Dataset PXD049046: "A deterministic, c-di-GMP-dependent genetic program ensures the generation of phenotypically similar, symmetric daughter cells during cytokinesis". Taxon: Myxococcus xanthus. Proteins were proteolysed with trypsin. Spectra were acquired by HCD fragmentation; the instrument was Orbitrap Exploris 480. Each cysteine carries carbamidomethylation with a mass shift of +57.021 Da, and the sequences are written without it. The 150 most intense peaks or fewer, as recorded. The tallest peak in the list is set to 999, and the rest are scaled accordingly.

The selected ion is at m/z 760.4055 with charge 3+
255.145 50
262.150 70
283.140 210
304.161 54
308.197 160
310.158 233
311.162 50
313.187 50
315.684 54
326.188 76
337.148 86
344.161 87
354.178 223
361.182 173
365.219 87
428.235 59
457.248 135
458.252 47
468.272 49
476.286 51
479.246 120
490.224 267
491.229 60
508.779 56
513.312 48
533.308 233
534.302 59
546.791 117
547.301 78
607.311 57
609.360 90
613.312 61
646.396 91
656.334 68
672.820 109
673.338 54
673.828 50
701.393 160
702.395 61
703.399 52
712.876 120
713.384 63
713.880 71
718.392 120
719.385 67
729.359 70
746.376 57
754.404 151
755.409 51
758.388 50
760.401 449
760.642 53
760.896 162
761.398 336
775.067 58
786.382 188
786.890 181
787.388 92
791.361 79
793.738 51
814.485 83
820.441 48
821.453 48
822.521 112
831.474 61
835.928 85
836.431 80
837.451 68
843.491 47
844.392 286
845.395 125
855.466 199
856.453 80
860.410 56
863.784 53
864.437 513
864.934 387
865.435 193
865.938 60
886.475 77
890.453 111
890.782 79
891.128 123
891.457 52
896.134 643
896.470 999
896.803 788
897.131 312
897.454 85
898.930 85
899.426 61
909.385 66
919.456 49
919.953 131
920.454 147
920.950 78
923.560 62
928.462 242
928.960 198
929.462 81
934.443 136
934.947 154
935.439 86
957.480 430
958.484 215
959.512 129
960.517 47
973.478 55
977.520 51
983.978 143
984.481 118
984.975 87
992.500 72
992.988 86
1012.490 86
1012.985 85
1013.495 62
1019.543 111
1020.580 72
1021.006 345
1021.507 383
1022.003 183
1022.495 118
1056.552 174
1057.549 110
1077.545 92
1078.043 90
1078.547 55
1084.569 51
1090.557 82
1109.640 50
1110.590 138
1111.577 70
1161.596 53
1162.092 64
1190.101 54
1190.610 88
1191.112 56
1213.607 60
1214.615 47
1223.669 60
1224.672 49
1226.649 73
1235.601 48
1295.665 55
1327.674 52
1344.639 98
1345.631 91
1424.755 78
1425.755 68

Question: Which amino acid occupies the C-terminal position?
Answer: R = arginine.

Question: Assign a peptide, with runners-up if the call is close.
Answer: {"M[Oxidation]PVIPTVTPTGLVLK[Biotin]EGER": "very likely"}

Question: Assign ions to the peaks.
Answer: 304.161: y2, 344.161: b3, 361.182: y3, 457.248: b4, 458.252: b4 M+1, 479.246: y6(2+), 490.224: y4, 491.229: y4 M+1, 712.876: y11(2+), 713.384: y11(2+) M+1, 713.880: y11(2+) M+2, 754.404: b7, 755.409: b7 M+1, 837.451: b8-H2O, 844.392: y5, 845.395: y5 M+1, 855.466: b8, 957.480: y6, 958.484: y6 M+1, 959.512: y16-H2O(2+), 1056.552: y7, 1057.549: y7 M+1, 1110.590: b11, 1223.669: b12, 1224.672: b12 M+1, 1226.649: y9, 1424.755: y11, 1425.755: y11 M+1